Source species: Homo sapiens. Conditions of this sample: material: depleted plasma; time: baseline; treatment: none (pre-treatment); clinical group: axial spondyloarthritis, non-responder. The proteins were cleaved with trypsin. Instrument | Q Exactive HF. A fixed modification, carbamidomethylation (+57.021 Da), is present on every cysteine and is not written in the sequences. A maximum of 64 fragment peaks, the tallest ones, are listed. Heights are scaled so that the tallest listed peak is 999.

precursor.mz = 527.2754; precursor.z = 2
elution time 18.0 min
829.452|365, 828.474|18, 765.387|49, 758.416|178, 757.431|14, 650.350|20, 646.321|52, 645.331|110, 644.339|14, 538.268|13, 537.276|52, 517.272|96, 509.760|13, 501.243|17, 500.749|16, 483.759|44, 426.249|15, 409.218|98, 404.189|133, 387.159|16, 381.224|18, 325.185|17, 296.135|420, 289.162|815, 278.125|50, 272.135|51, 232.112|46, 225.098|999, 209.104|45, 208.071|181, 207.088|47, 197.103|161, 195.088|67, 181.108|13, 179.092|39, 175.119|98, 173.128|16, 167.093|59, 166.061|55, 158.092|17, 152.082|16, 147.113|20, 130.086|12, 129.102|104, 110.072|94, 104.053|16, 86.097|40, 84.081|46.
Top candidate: HSAQIVENR
Assignment confidence: favoured, 65%
Competing matches: HSQAIVENR - outside chance, 10%
Interpreted peaks (first sequence): b(2) (225.10), y(2) (289.16), b(3) (296.14), y(7) (829.45), y(6) (758.42), a(2) (197.10), y(1) (175.12), y(4) (517.27), imm H (110.07), b(5) (537.28), y(2)-NH3 (272.14), b(3)-H2O (278.13), b(7) (765.39), b(2)-H2O (207.09), imm L/I (86.10), y(1)-NH3 (158.09)